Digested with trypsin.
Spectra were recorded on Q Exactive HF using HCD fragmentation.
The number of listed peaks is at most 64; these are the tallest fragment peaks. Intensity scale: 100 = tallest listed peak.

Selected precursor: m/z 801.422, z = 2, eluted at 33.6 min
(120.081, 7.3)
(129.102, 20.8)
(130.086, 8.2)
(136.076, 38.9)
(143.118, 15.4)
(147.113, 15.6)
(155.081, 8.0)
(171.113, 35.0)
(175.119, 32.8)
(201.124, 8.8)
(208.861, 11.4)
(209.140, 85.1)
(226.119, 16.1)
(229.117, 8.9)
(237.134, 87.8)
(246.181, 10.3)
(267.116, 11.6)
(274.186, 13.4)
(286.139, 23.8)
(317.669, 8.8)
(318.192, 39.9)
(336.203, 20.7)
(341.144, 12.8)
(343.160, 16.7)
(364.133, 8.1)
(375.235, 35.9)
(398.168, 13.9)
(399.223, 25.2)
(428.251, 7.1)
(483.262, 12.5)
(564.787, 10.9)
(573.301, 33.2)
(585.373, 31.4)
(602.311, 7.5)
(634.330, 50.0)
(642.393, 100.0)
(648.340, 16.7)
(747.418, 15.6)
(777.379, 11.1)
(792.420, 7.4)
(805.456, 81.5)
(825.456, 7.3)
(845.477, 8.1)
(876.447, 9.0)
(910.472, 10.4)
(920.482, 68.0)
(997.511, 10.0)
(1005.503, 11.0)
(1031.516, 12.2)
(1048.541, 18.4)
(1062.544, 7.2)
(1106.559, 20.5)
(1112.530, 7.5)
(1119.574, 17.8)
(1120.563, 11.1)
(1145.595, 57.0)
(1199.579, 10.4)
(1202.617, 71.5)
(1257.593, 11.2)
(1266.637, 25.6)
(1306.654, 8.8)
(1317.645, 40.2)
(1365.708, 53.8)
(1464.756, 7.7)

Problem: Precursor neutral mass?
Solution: Computed: 1600.829 Da. Method: (m/z − 1.00728) × 2.

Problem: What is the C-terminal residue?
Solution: Lysine (K).

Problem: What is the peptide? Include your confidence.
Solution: HVVFGSVVEGMDVVK, 99%

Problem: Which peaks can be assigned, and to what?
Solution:
- 237.134: b2
- 209.140: a2
- 1365.708: y13
- 318.192: b3-H2O
- 573.301: y5-H2O
- 1266.637: y12
- 286.139: internal VEG
- 129.102: y1-H2O
- 336.203: b3
- 1119.574: y11
- 648.340: y6
- 147.113: y1
- 1257.593: b12
- 777.379: y7
- 246.181: y2
- 876.447: y8
- 130.086: y1-NH3
- 792.420: prec-H2O^2+
- 825.456: b8
- 120.081: imm(F)
- 1062.544: y10

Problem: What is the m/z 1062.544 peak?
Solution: The identity of the m/z 1062.544 peak is y10: the last 10 residues (SVVEGMDVVK), charge 1+.

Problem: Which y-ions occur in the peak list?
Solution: y1, y2, y6, y7, y8, y10, y11, y12 and y13.

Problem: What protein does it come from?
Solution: Peptidyl-prolyl cis-trans isomerase (PMEA_00013129, A0AAU9WX98, Pocillopora meandrina), residues 126 to 140.

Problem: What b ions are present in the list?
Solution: b2, b3, b8 and b12.